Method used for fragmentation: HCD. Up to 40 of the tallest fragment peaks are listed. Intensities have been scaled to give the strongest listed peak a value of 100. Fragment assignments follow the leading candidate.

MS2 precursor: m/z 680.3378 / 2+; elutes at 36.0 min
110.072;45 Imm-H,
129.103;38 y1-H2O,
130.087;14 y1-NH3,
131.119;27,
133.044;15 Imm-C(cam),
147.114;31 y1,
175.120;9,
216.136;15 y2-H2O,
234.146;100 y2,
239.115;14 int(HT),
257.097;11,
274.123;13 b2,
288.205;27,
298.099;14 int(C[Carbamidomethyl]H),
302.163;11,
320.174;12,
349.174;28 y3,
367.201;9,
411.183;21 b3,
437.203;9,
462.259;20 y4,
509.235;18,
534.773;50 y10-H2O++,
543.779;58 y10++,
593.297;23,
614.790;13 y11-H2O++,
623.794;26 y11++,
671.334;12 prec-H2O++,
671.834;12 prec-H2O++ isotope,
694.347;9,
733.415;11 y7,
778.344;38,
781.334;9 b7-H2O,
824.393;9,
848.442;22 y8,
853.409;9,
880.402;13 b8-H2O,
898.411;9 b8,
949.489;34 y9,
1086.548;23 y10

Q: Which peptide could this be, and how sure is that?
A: LC[Carbamidomethyl]HTDATVIDSK
Conf.: 0.99

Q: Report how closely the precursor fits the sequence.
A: Calculation gives m/z 680.3323, hence an error of +8.1 ppm.

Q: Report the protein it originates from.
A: All-trans-retinol dehydrogenase [NAD(+)] ADH4 (ADH4, P08319), residues 46 to 57.

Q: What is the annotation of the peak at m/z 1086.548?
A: m/z 1086.548 is identified as y10, representing the last 10 residues (HTDATVIDSK), charge 1+.